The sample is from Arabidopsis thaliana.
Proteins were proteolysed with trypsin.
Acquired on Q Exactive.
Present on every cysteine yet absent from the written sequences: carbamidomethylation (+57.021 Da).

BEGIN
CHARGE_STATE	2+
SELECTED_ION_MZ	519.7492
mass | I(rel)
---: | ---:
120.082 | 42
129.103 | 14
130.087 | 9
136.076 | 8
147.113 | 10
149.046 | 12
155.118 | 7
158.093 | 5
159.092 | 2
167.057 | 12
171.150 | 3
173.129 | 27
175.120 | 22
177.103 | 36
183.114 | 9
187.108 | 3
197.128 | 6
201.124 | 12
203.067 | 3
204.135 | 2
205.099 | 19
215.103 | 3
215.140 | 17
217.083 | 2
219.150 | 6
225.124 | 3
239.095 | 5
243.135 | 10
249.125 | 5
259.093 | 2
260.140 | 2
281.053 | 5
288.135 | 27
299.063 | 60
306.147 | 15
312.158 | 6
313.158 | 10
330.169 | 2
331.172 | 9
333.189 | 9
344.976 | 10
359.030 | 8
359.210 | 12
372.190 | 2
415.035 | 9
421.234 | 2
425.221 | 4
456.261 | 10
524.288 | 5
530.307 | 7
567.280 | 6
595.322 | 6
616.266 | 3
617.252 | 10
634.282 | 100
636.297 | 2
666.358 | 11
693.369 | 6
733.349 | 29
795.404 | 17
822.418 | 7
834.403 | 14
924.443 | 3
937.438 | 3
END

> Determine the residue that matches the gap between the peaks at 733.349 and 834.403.
The residue mass of threonine (T) is 101.048, which matches the gap of 101.054.

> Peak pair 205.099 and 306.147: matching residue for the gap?
Gap 101.048: threonine (T), residue mass 101.048.

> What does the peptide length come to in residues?
10 amino acid residues.

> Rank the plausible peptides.
  GFTVN[+0.9840]GETGR | probable, 95%

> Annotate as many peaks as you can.
175.120: y1
333.189: y3
634.282: y6
733.349: y7
834.403: y8
205.099: b2
306.147: b3
158.093: y1-NH3
616.266: y6-H2O
617.252: y6-NH3
288.135: b3-H2O
177.103: a2
173.129: int TV-CO
183.114: int TV-H2O
187.108: int VN[+0.9840]-CO
201.124: int TV
215.103: int VN[+0.9840]
249.125: int FT
120.082: imm. F

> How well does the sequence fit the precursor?
The m/z should be 519.7462 in theory, so the error is +5.8 ppm.

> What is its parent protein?
(thale cress) hypothetical protein (AT9943_LOCUS10383, A0A7G2EN58), residues 50 to 59 (not unique: other genes encoding it, 3).

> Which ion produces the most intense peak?
The peak at m/z 634.282 is y6: the last 6 residues (NGETGR), charge 1+.